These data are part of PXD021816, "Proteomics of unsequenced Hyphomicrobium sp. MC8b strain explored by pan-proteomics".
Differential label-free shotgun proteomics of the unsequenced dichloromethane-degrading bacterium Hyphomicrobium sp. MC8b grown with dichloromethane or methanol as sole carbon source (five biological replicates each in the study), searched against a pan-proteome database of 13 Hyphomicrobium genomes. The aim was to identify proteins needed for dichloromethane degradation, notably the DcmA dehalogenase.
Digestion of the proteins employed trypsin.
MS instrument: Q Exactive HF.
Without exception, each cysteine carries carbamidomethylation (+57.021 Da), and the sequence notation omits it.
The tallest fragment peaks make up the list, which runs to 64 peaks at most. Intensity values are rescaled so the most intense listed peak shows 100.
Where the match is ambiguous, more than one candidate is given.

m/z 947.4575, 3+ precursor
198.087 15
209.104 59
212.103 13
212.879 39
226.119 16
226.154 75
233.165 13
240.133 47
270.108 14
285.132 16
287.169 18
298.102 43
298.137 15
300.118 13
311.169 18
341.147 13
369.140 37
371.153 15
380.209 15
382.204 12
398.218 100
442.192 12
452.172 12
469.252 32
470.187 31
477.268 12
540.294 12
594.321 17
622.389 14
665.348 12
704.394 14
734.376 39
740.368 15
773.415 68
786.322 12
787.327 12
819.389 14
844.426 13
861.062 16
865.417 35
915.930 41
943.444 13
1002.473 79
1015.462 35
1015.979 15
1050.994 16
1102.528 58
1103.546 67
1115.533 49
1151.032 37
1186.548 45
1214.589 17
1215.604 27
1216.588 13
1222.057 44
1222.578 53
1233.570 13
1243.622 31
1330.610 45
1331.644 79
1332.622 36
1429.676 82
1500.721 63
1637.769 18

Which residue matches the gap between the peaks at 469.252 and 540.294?
For a gap of 71.042, the match is alanine (A), with residue mass 71.037.

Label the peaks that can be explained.
int. HA 209.10
a(2) 233.17
int. FH 285.13
b(3)-H2O 380.21
b(3) 398.22
b(4) 469.25
b(5) 540.29
y(7) 734.38
b(7) 740.37
y(15)^2 819.39
y(8) 865.42
y(17)^2 943.44
y(9) 1002.47
y(19)^2 1015.46
y(20)^2 1050.99
b(11) 1102.53
y(22)^2 1151.03
y(23)^2 1186.55
y(24)^2 1222.06
y(11) 1243.62
y(13) 1429.68
y(14) 1500.72
y(15) 1637.77

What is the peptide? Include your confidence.
IFHAAAEAGSFTHAGEQLHMSQSAVSR [99%]

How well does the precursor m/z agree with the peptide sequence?
The mass error is +1.6 ppm, as the calculated m/z is 947.4559.